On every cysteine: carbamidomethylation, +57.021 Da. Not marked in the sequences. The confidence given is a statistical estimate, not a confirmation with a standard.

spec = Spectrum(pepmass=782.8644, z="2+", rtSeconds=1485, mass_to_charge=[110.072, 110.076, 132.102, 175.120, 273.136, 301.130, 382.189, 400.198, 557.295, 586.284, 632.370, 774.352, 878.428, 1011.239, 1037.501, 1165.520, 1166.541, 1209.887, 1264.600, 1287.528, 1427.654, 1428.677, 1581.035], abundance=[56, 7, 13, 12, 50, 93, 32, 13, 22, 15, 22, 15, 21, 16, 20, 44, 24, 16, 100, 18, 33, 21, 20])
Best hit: HYVESASAQSGCLR
Probability correct: 90%
Mods: only the fixed ones
Chemical formula: C64H101N21O23S
Precursor mass error: +2.7 ppm
Matched intensity: 69%
Protein match: N-terminal EF-hand calcium-binding protein 1 (Necab1, Q8BG18)
Matched peaks:
mz,ion
110.072,imm(H)
175.120,y1
273.136,a2
301.130,b2
382.189,b3-H2O
400.198,b3
774.352,b7
878.428,y8
1165.520,y11
1264.600,y12
1427.654,y13

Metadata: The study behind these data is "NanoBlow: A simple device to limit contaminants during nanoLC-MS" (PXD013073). This one is from Mus musculus. Conditions of this sample: material: brain tryptic digest; dose: 100 ng peptide injected. Digested with trypsin. Recorded with HCD fragmentation (instrument: Q Exactive).